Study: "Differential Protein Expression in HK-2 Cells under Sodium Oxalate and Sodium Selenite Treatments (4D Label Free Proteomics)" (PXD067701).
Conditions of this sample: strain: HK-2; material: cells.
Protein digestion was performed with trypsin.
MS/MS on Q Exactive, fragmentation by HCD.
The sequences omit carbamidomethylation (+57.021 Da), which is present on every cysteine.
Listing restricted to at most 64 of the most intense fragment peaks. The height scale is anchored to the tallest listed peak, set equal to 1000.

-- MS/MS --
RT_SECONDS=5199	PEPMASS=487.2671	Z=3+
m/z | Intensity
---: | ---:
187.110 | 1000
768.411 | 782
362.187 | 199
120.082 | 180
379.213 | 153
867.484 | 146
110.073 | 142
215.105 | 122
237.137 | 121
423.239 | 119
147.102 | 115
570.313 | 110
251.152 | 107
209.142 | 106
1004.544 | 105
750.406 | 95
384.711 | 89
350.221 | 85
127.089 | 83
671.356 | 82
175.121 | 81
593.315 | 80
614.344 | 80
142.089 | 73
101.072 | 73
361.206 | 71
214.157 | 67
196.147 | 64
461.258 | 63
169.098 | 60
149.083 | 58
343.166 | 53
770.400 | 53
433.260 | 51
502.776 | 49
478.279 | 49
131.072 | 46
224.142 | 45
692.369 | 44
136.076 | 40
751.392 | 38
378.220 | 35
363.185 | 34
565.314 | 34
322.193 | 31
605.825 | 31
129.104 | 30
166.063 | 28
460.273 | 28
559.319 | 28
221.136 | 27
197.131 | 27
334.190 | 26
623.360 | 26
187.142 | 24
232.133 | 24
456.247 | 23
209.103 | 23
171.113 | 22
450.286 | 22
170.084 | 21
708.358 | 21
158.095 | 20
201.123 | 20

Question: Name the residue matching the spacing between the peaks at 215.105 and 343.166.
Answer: Measured gap 128.061 versus residue mass 128.059: a match to glutamine (Q).

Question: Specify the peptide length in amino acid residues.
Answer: 12 residues.

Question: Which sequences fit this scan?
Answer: DVQIHVPTFTFR
Estimated probability: 99%

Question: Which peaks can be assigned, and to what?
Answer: immonium Q at 101.072 | immonium H at 110.073 | immonium F at 120.082 | y_1-17 at 158.095 | y_1 at 175.121 | a_2 at 187.110 | internal VP at 197.131 | internal HV-28 at 209.142 | b_2 at 215.105 | internal HV at 237.137 | internal IH at 251.152 | y_2 at 322.193 | internal HVP at 334.190 | b_3 at 343.166 | internal IHV at 350.221 | internal QIH at 379.213 | y_6(2+) at 384.711 | y_3 at 423.239 | b_4 at 456.247 | y_8(2+) at 502.776 | y_9(2+) at 559.319 | a_5 at 565.314 | y_4 at 570.313 | b_5 at 593.315 | y_10-18(2+) at 614.344 | y_10(2+) at 623.360 | y_5 at 671.356 | b_6 at 692.369 | y_6-18 at 750.406 | y_6-17 at 751.392 | y_6 at 768.411 | y_7 at 867.484 | y_8 at 1004.544